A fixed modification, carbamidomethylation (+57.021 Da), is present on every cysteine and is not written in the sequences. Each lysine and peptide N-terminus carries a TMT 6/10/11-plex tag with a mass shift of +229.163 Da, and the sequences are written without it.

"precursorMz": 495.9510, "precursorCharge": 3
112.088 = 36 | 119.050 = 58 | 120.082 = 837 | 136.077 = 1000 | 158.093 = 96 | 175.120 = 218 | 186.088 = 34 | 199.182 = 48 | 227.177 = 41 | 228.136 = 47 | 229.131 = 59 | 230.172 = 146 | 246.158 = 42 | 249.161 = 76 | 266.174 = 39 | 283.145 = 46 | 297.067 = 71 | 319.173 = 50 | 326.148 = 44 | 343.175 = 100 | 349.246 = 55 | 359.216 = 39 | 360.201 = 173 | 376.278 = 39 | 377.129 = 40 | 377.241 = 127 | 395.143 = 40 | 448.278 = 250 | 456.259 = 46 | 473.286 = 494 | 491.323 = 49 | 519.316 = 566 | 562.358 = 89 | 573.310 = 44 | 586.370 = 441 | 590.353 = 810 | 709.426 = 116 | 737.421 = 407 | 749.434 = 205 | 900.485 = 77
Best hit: FAAAFYLLNAR
Est. probability: 0.99
PTMs: only the fixed ones; Formula: C69[13C]4H109N16[15N]O16; Precursor mass error: -2.1 ppm; Share of listed intensity explained: 92%; Bonds covered: 10 of 10; Organism: Cupriavidus necator
Fragment ions: {"imm. Y": 136.077, "imm. F": 120.082, "b4": 590.353, "b3": 519.316, "y4": 473.286, "y5": 586.370, "b5": 737.421, "b2": 448.278, "y1": 175.120, "y6": 749.434, "y3": 360.201, "whole tag": 230.172, "b1": 377.241, "a5": 709.426, "y3-NH3": 343.175, "y1-NH3": 158.093, "a4": 562.358, "b6": 900.485, "y2-NH3": 229.131, "a1": 349.246, "a3": 491.323, "int(LL-CO)": 199.182, "int(LN)": 228.136, "y4-NH3": 456.259, "y2": 246.158, "int(LL)": 227.177, "imm. R-NH3": 112.088, "int(NA)": 186.088}

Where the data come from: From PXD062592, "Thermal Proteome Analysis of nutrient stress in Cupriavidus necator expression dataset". Sample origin: Cupriavidus necator H16. Experimental condition: strain: H16; material: cells. The enzyme used for digestion was trypsin. Data were collected on Q Exactive. Fragments with a clear isotope pattern were recalculated as singly charged ions.